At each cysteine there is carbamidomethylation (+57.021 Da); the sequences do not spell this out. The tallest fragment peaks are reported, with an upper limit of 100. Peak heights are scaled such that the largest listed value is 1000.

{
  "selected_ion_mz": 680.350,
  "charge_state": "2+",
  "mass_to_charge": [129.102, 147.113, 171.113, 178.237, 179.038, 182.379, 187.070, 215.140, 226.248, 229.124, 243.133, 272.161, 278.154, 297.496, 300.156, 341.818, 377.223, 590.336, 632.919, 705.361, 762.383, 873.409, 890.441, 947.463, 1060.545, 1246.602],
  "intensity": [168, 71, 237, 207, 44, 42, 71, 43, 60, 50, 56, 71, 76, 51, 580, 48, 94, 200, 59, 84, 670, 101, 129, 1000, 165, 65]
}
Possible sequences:
1. LGELGQGN(+0.98)GGVVMK	almost certain, 99%
PTMs: deamidation on N8; Molecular formula: C57H98N16O20S; Theoretical neutral mass: 1358.6864 Da; Share of listed intensity explained: 87%; Cleavages seen: 11 of 13; Measured neutral mass: 1358.685 Da; Order not fixed by the main ion series: G9-V11
Peak identities: y1 +K at 147.113, y2 +M at 278.154, y3 +V at 377.223, y6 +GGV at 590.336, y7 +N(+0.98) at 705.361, y8 +G at 762.383, y9 +Q at 890.441, y10 +G at 947.463, y11 +L at 1060.545, y13 +GE at 1246.602, b2 +LG at 171.113, b3 +E at 300.156, y1-H2O at 129.102, y9-NH3 at 873.409, a3 at 272.161, int. GE at 187.070, int. EL-CO at 215.140, int. EL at 243.133

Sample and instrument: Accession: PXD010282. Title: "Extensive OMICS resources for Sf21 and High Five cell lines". Species in the dataset: Spodoptera frugiperda and Trichoplusia ni. Recorded for this sample: strain: High Five; material: cells; extract: tryptic peptides, high pH reversed-phase prefractionated; method: MaxQuant Andromeda peak list, HCD FTMS. Digested with trypsin. Where isotope peaks gave a fragment's charge, it was converted to its singly charged m/z.